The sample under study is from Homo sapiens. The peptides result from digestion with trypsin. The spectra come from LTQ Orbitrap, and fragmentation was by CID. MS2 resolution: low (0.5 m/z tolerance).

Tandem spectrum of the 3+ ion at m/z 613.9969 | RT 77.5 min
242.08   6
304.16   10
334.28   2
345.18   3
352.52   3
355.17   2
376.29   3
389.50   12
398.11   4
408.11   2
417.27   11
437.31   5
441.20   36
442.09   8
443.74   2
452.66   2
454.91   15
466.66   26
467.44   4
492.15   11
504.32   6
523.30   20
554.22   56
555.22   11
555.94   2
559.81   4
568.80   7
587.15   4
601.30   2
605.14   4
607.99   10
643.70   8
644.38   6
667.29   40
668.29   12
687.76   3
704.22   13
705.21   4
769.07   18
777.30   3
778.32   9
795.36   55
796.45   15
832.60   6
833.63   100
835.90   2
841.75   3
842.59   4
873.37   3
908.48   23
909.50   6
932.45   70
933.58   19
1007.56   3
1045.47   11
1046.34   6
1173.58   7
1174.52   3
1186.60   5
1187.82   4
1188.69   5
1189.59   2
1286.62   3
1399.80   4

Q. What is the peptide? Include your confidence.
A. [TMT6plex]-DFPDEVLQLIHER (confidence 0.99)

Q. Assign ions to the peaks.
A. 304.16 = y_2; 334.28 = y_5(2+); 345.18 = b_1; 389.50 = y_6-H2O(2+) or y_6-NH3(2+); 398.11 = y_6(2+); 417.27 = b_5(2+); 441.20 = y_3; 442.09 = y_3 M+1; 454.91 = y_7(2+); 466.66 = b_6(2+); 492.15 = b_2; 504.32 = y_8(2+); 523.30 = b_7(2+); 554.22 = y_4; 555.22 = y_4 M+1; 559.81 = y_9-H2O(2+); 568.80 = y_9(2+); 587.15 = b_8(2+); 607.99 = precursor-H2O(3+); 643.70 = b_9(2+); 667.29 = y_5; 668.29 = y_5 M+1; 704.22 = b_4; 705.21 = b_4 M+1; 769.07 = b_11(2+); 778.32 = y_6-NH3; 795.36 = y_6; 796.45 = y_6 M+1; 833.63 = b_12(2+); 908.48 = y_7; 909.50 = y_7 M+1; 932.45 = b_6; 933.58 = b_6 M+1; 1007.56 = y_8; 1045.47 = b_7; 1046.34 = b_7 M+1; 1173.58 = b_8; 1174.52 = b_8 M+1; 1286.62 = b_9; 1399.80 = b_10

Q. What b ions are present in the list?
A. b1, b2, b4, b5, b6, b7, b8, b9, b10, b11 and b12.

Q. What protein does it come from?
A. Mitochondrial tRNA methylthiotransferase CDK5RAP1 (CDK5RAP1, Q96SZ6), residues 379 to 391.

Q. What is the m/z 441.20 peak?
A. m/z 441.20 corresponds to y_3, i.e. the last 3 residues (HER), charge 1+.